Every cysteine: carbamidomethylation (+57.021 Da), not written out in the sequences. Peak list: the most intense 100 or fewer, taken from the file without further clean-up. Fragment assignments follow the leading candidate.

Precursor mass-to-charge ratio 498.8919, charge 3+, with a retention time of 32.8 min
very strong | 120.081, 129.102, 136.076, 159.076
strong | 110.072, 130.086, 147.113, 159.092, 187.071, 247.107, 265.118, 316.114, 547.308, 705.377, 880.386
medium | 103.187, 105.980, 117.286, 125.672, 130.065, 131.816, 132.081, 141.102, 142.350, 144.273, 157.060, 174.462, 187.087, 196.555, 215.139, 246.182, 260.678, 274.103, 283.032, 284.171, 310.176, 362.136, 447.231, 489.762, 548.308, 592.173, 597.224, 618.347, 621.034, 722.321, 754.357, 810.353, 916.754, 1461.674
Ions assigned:
* 147.113 = y1
* 284.171 = y2
* 722.321 = y6
* 880.386 = y8
* 187.071 = b2
* 316.114 = b3
* 129.102 = y1-H2O
* 130.086 = y1-NH3
* 159.076 = a2
* 110.072 = immonium H
* 159.092 = immonium W
Sequence: DAELWASAHDDHK
Estimated confidence: 99%
Elemental formula: C64H91N19O23 | Error: +0.2 ppm | Share of listed intensity explained: 42% | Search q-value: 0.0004 | Protein match: Saxitoxin and tetrodotoxin-binding protein 1-like (LOC115577674, A0A671UWA6) | Species: Sparus aurata | Neutral mass: 1493.654 Da

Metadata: The sample was obtained from Sparus aurata. Recorded for this sample: material: liver; trial: net handling; time: 45 days. The protease here was trypsin. Acquisition instrument: Q Exactive.